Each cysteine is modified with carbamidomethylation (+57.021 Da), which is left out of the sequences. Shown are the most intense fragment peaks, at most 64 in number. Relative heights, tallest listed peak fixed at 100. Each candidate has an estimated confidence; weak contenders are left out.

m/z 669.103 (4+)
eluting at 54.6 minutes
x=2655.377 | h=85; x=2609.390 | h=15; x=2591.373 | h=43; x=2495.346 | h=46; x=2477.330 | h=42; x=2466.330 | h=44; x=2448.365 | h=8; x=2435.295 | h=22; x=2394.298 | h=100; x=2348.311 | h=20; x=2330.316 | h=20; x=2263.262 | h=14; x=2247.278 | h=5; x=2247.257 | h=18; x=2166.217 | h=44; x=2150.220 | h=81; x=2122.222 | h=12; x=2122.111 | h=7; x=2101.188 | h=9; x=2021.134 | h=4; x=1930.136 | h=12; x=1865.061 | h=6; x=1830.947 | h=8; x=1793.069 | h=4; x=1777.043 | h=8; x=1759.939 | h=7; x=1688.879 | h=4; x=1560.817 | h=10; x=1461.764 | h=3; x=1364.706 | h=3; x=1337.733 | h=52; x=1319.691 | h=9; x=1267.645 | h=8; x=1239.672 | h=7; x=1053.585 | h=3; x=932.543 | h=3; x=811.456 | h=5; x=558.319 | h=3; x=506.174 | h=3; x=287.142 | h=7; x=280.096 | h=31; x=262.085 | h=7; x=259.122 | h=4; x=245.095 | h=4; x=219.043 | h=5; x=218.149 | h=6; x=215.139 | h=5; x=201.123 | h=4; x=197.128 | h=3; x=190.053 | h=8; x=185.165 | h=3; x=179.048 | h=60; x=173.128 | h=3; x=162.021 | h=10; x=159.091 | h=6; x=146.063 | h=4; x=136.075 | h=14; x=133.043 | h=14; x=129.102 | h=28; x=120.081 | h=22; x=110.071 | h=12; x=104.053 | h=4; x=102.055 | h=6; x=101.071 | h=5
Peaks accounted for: {"imm(M)": 104.053, "imm(H)": 110.071, "imm(C(cam))": 133.043, "imm(Y)": 136.075, "a1": 146.063, "internal-LS-CO": 173.128, "y1": 179.048, "internal-LS": 201.123, "internal-PM[+15.9949]": 245.095, "y2-H2O": 262.085, "y2": 280.096, "b2": 287.142, "y4-H2O": 506.174, "b21-NH3(2+)": 1239.672, "b15": 1793.069, "b16": 1930.136, "a18": 2122.222, "b18": 2150.220, "b19": 2247.278, "b20-CH4SO": 2330.316, "b20": 2394.298, "b21-H2O": 2477.330, "b21": 2495.346}
Leading candidate: [+42.0106]-MLSPKDILRKDLKLVHGYPM[+15.9949]TC (probable, 85%)
Mods: acetylation on the N-terminus and oxidation on M20
Elemental formula: C118H197N31O33S3
Monoisotopic mass: 2672.3852 Da
Intensity explained: 46%
Cleavages seen: 7 of 21
Neutral mass: 2672.383 Da
Order taken from the database: M1-L2, S3-V15, G17-Y18

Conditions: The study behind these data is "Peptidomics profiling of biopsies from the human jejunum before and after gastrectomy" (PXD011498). The analysed material came from Homo sapiens. Recorded for this sample: material: jejunum biopsy tissue; extract: peptides, guanidine HCl homogenate, acetonitrile precipitation, HLB solid phase extraction, reduced and alkylated. The peptides went into the measurement without being digested by a protease. Acquired on Q Exactive.